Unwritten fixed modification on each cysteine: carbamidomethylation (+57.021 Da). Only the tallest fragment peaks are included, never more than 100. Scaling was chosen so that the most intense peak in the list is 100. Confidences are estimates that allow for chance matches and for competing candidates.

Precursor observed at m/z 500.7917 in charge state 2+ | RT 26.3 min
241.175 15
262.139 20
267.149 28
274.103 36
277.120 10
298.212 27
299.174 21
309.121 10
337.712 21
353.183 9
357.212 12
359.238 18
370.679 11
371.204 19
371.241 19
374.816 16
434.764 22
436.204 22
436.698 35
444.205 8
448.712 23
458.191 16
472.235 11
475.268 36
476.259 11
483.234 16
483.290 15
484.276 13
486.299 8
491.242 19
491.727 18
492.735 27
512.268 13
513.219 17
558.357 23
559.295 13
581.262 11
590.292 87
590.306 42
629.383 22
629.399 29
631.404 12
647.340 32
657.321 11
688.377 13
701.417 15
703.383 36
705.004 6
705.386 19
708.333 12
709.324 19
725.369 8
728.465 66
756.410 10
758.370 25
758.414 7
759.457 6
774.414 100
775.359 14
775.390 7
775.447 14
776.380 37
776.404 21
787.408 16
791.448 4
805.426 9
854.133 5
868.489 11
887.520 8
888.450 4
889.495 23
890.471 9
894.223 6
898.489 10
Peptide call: ILALDATQR, 99%
Bonds covered: 4 of 8
Order not fixed by the main ion series: A6-R9
Annotated peaks: b3+ (298.21) | y4+ (475.27) | y5+ (590.29) | y6+ (703.38) | y7-H2O+ (756.41) | y7+ (774.41)

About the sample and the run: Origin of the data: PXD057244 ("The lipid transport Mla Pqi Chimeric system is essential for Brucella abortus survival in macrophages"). Organism: Brucella abortus. Sample conditions: material: cell lysate; extract: Strep-tag affinity pull-down of MpcA (MagStrep XT beads). Protease for the digest: trypsin. Instrument used: timsTOF Pro.